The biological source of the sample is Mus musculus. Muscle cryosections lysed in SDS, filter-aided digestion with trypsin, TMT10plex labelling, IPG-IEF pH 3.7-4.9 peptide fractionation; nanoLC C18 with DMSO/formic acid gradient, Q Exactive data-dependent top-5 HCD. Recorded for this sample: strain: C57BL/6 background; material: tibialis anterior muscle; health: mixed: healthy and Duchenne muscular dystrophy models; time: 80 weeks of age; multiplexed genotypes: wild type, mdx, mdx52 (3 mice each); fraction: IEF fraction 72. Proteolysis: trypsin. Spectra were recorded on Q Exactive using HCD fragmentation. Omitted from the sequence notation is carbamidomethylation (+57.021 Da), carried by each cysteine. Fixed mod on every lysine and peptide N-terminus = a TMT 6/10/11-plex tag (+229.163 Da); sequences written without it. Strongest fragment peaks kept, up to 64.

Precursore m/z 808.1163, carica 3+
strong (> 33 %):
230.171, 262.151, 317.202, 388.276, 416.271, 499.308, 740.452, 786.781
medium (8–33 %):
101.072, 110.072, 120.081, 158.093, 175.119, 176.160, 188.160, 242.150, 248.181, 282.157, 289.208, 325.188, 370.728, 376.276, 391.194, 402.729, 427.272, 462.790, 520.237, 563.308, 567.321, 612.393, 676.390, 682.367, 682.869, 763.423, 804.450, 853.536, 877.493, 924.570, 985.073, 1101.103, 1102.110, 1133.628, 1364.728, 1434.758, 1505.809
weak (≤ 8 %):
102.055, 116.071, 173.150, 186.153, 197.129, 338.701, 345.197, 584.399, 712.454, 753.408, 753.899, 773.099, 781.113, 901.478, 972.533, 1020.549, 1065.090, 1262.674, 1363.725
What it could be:
1. SVM(ox)LQIAATELE(me)KEESR [90%]
Modifications: oxidation on M3 and methylation on E12; Elemental formula: C98[13C]8H182N24[15N]2O35S; Calculated mass: 2421.3191 Da; Mass error: +3.3 ppm; Matched intensity: 71%; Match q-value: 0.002; Species: Mus musculus; Observed mass: 2421.327 Da; Order not fixed by the main ion series: none
Peak labels:
* 101.072 = immonium Q
* 102.055 = immonium E
* 158.093 = y_1-NH3
* 175.119 = y_1
* 230.171 = tag ion
* 262.151 = y_2
* 289.208 = a_1
* 317.202 = b_1
* 388.276 = a_2
* 391.194 = y_3
* 416.271 = b_2
* 499.308 = b_3-CH4SO
* 520.237 = y_4
* 563.308 = b_3
* 567.321 = y_7^2
* 612.393 = b_4-CH4SO
* 676.390 = b_4
* 682.367 = y_9^2
* 682.869 = y_9^2 isotope
* 740.452 = b_5-CH4SO
* 753.408 = y_11^2
* 786.781 = p-CH4SO^3
* 804.450 = b_5
* 853.536 = b_6-CH4SO
* 877.493 = y_5
* 924.570 = b_7-CH4SO
* 1020.549 = y_6
* 1133.628 = y_7
* 1262.674 = y_8
* 1363.725 = y_9
* 1364.728 = y_9 isotope
* 1434.758 = y_10
* 1505.809 = y_11